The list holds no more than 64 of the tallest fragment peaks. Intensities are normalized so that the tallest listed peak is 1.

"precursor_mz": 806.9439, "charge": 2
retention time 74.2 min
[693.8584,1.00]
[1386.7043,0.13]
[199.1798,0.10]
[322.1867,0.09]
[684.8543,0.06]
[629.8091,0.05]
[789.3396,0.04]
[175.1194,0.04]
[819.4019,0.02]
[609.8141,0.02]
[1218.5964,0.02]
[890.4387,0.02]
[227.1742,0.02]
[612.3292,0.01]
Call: LIPAGTGLAYHSERK (good)
Modified residues: none; Elemental formula: C72H117N21O21; Calculated monoisotopic mass: 1611.8733 Da; Mass error: -0.0 ppm; Bonds covered: 4 of 14; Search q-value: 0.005; Protein match: DNA-directed RNA polymerase subunit beta' (rpoC, Q88QP1); Position in protein: 1356-1370; Species: Pseudomonas putida; Observed mass: 1611.873 Da; Order not fixed by the main ion series: P3-A4, G5-L8, Y10-K15
Matched peaks: 693.8584 y(13)++, 1386.7043 y(13), 199.1798 a(2), 684.8543 y(13)-H2O++, 819.4019 y(6), 609.8141 y(11)++, 1218.5964 y(11), 890.4387 y(7), 227.1742 b(2)

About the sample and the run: Sample: Pseudomonas putida KT2440. Sample details: strain: PaW85 (KT2440 isogenic); material: whole cells; genotype: rluA deletion; medium: M9 glucose + casamino acids; time: mid-log phase. The peptides result from digestion with trypsin. Source instrument: LTQ Orbitrap XL.